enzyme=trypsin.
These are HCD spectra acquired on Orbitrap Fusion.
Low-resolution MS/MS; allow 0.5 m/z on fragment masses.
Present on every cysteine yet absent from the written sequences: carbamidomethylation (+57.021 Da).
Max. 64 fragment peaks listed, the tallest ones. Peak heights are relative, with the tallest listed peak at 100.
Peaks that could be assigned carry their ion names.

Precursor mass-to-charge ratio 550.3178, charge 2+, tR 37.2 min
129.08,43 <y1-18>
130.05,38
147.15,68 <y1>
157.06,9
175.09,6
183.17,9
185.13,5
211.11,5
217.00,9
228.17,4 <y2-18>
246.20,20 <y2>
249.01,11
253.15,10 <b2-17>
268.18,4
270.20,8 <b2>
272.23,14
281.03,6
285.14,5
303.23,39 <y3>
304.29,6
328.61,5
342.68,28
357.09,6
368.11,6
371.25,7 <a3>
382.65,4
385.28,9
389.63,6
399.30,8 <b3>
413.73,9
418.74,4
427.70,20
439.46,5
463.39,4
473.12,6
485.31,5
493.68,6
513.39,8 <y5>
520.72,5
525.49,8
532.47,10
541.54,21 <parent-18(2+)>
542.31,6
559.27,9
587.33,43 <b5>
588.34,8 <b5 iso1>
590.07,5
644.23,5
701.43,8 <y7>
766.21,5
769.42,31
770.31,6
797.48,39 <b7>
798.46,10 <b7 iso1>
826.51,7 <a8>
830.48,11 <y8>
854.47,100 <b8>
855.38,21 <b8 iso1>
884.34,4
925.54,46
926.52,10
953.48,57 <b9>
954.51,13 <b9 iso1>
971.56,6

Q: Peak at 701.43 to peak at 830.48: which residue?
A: Observed difference: 129.05. Matching residue: glutamate (E). Residue mass: 129.04.

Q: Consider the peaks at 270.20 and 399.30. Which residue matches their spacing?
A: It works out to 129.10, which fits glutamate (E) (residue mass 129.04).

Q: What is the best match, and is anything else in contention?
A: LREGMPIGVK
Confidence: 99%
Other possibilities: nothing close